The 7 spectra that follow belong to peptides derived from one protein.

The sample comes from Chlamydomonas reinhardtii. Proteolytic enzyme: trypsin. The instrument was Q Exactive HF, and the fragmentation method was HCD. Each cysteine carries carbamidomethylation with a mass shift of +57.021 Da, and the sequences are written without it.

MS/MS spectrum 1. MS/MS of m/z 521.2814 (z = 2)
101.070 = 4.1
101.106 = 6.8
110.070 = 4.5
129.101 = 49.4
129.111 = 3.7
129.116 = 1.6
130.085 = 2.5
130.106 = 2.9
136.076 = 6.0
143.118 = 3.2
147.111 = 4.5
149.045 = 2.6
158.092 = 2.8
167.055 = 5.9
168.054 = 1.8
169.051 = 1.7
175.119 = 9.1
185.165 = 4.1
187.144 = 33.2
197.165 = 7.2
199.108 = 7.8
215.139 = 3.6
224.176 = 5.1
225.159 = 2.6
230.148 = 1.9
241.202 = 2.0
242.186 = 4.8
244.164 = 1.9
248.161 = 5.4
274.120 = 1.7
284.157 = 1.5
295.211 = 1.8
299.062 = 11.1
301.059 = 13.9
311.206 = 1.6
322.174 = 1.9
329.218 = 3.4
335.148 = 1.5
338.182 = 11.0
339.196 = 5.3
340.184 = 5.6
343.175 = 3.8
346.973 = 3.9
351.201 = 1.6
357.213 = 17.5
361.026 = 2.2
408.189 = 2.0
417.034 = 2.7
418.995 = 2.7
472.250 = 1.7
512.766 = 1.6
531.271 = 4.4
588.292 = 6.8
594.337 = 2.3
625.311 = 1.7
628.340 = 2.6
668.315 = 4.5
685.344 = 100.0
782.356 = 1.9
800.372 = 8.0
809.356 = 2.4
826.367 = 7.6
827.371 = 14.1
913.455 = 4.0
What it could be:
* KLDPGPVCR, 99%
Assigned peaks:
ion	m/z
y(6)	685.34
b(3)	357.21
y(1)	175.12
y(7)	800.37
y(5)	588.29
a(1)	101.11
b(3)-NH3	340.18
b(2)-H2O	224.18
b(2)	242.19
y(6)-NH3	668.32
y(4)	531.27
y(8)	913.46
y(6)++	343.18
a(3)	329.22
y(1)-NH3	158.09
b(2)-NH3	225.16
y(7)-H2O	782.36
parent-NH3++	512.77
int(PGPV)	351.20
y(2)	335.15

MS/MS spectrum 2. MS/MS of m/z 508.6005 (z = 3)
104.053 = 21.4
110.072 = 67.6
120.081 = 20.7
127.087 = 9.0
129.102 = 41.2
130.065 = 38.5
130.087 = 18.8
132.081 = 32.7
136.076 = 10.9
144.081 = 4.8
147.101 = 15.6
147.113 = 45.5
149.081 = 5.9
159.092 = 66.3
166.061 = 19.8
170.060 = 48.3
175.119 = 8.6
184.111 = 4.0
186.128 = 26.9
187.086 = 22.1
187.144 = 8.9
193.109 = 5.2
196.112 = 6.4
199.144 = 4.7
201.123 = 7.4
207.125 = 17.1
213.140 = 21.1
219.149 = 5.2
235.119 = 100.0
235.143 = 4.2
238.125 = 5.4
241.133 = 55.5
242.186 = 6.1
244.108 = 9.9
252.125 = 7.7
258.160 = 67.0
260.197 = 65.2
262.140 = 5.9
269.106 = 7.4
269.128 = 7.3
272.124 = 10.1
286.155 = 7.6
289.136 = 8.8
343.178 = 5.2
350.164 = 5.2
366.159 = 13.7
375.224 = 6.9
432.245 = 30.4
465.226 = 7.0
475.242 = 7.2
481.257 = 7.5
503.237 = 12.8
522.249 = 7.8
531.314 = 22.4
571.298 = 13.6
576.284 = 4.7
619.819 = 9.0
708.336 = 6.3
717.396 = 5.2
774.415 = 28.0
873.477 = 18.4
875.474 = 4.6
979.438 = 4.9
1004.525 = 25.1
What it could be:
* WVPHMVGWVGDLK, 99%
Assigned peaks:
ion	m/z
int(PH)	235.12
imm H	110.07
a(2)	258.16
imm W	159.09
y(2)	260.20
y(1)	147.11
y(1)-H2O	129.10
y(4)	432.25
y(7)	774.42
y(9)	1004.53
y(5)	531.31
imm M	104.05
y(1)-NH3	130.09
y(8)	873.48
int(PH-CO)	207.13
int(PHM)	366.16
y(10)++	571.30
int(VGD)	272.12
int(GW)	244.11
y(11)++	619.82
int(PHMVG)	522.25
b(2)	286.16
int(HM)	269.11
int(VPHM)	465.23
y(3)	375.22
y(2)-H2O	242.19
int(VGW)	343.18
y(6)	717.40

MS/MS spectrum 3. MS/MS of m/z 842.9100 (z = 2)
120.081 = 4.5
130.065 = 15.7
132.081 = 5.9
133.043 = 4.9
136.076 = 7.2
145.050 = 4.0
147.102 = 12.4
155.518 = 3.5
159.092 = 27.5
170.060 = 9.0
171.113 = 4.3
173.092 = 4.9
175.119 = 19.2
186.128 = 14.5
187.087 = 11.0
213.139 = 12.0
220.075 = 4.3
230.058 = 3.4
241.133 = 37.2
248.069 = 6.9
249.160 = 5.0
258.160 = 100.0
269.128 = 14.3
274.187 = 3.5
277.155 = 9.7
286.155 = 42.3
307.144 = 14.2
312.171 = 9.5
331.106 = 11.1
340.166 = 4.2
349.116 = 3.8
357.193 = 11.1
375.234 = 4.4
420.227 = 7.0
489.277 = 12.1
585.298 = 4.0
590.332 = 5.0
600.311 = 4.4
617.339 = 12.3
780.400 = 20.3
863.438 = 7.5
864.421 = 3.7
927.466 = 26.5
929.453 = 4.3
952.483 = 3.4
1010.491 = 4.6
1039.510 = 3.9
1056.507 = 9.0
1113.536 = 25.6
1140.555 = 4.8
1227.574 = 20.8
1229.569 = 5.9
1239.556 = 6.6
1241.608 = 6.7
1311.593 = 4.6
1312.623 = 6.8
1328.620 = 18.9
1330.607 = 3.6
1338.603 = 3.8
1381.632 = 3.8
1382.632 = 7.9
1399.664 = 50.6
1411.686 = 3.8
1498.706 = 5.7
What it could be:
* WVATNGEFYQNTVR, 99%
Assigned peaks:
ion	m/z
a(2)	258.16
y(12)	1399.66
b(2)	286.16
imm W	159.09
y(7)	927.47
y(9)	1113.54
y(10)	1227.57
y(6)	780.40
y(1)	175.12
y(11)	1328.62
y(5)	617.34
y(4)	489.28
b(3)	357.19
y(8)	1056.51
y(12)-NH3	1382.63
imm Y	136.08
int(AT)	173.09
y(11)-NH3	1311.59
imm F	120.08
y(5)-NH3	600.31
y(3)	375.23
int(VA)	171.11
y(12)-H2O	1381.63
y(2)	274.19

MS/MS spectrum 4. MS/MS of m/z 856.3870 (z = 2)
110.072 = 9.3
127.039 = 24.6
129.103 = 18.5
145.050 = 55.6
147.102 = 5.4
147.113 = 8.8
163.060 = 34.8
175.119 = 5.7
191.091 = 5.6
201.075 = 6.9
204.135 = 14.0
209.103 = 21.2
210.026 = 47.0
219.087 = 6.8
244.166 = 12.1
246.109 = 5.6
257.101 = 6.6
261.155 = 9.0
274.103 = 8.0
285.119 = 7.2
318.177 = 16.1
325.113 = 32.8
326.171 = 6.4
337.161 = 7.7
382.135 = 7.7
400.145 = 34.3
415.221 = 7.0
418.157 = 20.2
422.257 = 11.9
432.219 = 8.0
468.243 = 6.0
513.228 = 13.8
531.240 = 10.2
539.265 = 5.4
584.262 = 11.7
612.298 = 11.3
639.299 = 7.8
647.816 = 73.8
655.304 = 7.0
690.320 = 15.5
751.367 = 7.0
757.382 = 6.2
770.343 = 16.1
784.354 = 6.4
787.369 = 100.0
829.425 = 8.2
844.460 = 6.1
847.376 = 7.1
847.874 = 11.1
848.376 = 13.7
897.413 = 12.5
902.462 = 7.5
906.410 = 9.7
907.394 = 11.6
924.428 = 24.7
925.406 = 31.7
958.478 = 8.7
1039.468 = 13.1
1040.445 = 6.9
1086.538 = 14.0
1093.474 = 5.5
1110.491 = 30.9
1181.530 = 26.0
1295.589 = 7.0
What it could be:
* SGTGDLAADHPGSNNGGGK, 99%
Assigned peaks:
ion	m/z
y(9)	787.37
y(14)++	647.82
b(5)-H2O	400.15
b(10)	925.41
y(12)	1110.49
y(13)	1181.53
y(10)	924.43
b(5)	418.16
y(1)-H2O	129.10
y(4)	318.18
b(9)-H2O	770.34
y(8)	690.32
y(2)	204.14
b(6)-H2O	513.23
parent-NH3++ iso1	848.38
y(11)	1039.47
b(7)-H2O	584.26
b(10)-H2O	907.39
parent-NH3++	847.87
b(6)	531.24
y(10)-H2O	906.41
imm H	110.07
y(3)	261.16
y(1)	147.11
int(TGD)	274.10
y(5)	432.22
y(14)-NH3++	639.30
b(4)-H2O	285.12
parent-H2O++	847.38
b(8)-H2O	655.30
y(17)++	784.35
b(3)	246.11
y(12)-NH3	1093.47

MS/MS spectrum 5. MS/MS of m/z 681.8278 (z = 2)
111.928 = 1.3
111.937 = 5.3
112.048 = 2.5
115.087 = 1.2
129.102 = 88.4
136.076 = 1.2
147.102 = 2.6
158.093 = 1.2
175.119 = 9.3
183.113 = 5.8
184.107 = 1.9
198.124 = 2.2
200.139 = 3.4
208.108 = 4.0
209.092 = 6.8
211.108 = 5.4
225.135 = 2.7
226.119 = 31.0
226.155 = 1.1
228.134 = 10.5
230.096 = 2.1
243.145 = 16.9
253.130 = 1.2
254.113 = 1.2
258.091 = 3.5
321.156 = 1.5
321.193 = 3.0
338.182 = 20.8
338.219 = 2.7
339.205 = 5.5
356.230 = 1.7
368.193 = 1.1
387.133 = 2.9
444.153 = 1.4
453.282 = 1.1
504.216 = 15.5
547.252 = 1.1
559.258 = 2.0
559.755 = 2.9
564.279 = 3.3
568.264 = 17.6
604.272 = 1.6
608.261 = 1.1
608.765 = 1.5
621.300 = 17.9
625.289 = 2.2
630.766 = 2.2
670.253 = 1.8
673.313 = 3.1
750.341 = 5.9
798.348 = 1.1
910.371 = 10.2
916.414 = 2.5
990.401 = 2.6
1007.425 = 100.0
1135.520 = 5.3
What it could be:
* LNKPCEGPEYR, 99%
Assigned peaks:
ion	m/z
y(8)	1007.43
y(2)	338.18
y(5)	621.30
y(9)++	568.26
int(NK)	243.15
y(8)++	504.22
b(2)	228.13
y(7)	910.37
y(1)	175.12
y(6)	750.34
b(3)-NH3	339.21
b(2)-NH3	211.11
y(9)	1135.52
int(PC)	258.09
a(2)	200.14
y(4)	564.28
parent-NH3++	673.31
int(PCE)	387.13
y(9)-NH3++	559.76
b(3)-H2O	338.22
y(8)-NH3	990.40
y(10)++	625.29
int(PC-CO)	230.10
y(9)-H2O++	559.26
int(PCEGPE)	670.25
b(3)	356.23
y(5)-NH3	604.27
y(2)-NH3	321.16
int(PCEG)	444.15
y(1)-NH3	158.09
imm Y	136.08
int(KP)	226.16
y(4)-NH3	547.25
b(4)	453.28

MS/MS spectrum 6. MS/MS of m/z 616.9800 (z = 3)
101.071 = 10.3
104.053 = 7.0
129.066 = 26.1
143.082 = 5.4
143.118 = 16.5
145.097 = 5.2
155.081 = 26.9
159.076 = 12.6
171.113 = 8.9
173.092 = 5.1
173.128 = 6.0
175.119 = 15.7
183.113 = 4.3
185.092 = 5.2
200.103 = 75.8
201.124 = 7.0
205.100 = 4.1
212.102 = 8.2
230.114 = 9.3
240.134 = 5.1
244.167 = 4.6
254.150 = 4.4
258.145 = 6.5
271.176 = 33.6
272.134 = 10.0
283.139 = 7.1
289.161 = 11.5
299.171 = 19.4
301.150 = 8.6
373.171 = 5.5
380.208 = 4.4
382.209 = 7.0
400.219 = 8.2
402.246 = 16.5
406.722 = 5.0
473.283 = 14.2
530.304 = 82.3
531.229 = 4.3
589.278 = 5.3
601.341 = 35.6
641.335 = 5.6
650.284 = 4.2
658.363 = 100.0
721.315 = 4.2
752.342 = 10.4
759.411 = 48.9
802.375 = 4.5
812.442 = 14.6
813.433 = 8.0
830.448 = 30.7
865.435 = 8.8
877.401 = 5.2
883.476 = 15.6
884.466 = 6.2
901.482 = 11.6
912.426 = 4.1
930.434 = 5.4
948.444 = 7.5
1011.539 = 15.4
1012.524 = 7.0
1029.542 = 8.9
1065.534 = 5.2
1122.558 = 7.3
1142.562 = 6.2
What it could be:
* AGAVTSTTMGAAATGAGALNR, 99%
Assigned peaks:
ion	m/z
y(7)	658.36
y(5)	530.30
b(3)	200.10
y(8)	759.41
y(6)	601.34
a(4)	271.18
y(9)	830.45
int(AT-H2O)	155.08
b(2)	129.07
b(4)	299.17
y(3)	402.25
int(AV-CO)	143.12
y(1)	175.12
y(10)-H2O	883.48
y(12)-H2O	1011.54
y(9)-H2O	812.44
y(4)	473.28
int(TG)	159.08
y(10)	901.48
y(2)	289.16
a(2)	101.07
y(2)-NH3	272.13
int(ATG)	230.11
y(12)	1029.54
int(AV)	171.11
int(AATG)	301.15
int(ATG-H2O)	212.10
b(5)	400.22
b(11)	948.44
imm M	104.05
int(VT)	201.12
b(5)-H2O	382.21
y(12)-NH3	1012.52
y(10)-NH3	884.47
y(13)-H2O	1142.56
int(VT-CO)	173.13
y(7)-NH3	641.34
int(AA)	143.08
b(11)-H2O	930.43
b(10)	877.40
int(AT-CO)	145.10
int(AT)	173.09
y(9)-H2O++	406.72
b(9)-H2O	802.38
y(8)++	380.21
int(VT-H2O)	183.11

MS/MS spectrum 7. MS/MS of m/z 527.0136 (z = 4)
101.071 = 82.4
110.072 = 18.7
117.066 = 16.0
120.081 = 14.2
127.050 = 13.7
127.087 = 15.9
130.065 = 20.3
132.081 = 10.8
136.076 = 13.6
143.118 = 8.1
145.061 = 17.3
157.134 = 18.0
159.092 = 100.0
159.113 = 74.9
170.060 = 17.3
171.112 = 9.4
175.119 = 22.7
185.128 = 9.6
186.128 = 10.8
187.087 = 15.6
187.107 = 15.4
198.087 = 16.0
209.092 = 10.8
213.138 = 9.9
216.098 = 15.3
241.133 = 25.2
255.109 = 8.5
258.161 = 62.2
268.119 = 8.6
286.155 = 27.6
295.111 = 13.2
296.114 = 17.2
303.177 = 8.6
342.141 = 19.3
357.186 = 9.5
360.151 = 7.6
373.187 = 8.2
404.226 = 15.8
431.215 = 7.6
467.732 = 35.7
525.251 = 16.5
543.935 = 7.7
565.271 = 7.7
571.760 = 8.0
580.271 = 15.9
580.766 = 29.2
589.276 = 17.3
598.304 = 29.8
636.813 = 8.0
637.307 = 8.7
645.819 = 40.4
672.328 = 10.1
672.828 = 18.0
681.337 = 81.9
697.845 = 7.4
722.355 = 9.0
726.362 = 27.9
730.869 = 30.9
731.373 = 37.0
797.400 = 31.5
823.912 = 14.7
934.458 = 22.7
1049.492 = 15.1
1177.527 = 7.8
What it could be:
* GSQSVWVALQDHAQGHTQR, 99%
Assigned peaks:
ion	m/z
imm W	159.09
imm Q	101.07
y(12)++	681.34
int(SV-CO)	159.11
y(11)++	645.82
y(13)++ iso1	731.37
y(8)++	467.73
y(7)	797.40
y(13)++	730.87
y(5)	598.30
y(10)-NH3++	580.77
y(6)	726.36
y(2)-NH3	286.16
y(1)	175.12
y(8)	934.46
b(4)-H2O	342.14
imm H	110.07
int(AL-CO)	157.13
y(12)-NH3++	672.83
y(10)++	589.28
b(2)	145.06
y(9)++	525.25
a(2)	117.07
int(SQ-H2O)	198.09
y(10)-H2O++	580.27
y(3)	404.23
int(SV)	187.11
int(SQ)	216.10
y(9)	1049.49
y(14)++	823.91
b(2)-H2O	127.05
y(12)-H2O++	672.33
int(AL)	185.13
int(VA)	171.11
y(13)-NH3++	722.36
y(11)-NH3++	637.31
y(2)	303.18
b(3)-H2O	255.11
int(SVW)	373.19
int(VA-CO)	143.12
y(11)-H2O++	636.81
b(4)	360.15

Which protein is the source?
PAS domain-containing protein (CHLRE_08g362100v5, A0A2K3DGM5).